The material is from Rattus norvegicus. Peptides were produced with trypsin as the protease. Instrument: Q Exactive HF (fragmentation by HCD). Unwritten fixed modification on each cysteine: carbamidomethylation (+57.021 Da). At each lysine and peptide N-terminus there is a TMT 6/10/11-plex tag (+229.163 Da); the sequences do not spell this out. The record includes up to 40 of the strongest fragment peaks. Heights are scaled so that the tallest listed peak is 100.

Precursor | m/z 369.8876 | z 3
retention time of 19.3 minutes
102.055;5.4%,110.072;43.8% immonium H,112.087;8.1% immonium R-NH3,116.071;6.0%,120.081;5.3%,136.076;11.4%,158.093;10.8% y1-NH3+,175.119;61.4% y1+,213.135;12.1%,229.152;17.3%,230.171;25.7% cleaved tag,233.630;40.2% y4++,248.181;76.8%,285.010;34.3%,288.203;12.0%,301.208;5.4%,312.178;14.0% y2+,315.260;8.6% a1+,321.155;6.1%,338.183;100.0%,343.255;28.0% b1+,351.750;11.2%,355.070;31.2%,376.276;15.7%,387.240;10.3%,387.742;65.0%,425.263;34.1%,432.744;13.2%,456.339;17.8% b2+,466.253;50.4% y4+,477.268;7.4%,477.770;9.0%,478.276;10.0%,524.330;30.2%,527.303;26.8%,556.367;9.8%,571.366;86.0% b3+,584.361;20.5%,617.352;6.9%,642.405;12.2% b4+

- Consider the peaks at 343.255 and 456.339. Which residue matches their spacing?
  That is a gap of 113.084, so it matches leucine or isoleucine (L/I) (residue mass 113.084).

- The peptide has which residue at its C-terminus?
  That is arginine (R).

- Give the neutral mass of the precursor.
  Multiplying (m/z − 1.00728) by 3 gives a neutral mass of 1106.641 Da.

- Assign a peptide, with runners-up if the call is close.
  1. IIDAPGHR, very high

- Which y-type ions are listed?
  y1, y2 and y4.

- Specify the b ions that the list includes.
  b1, b2, b3 and b4.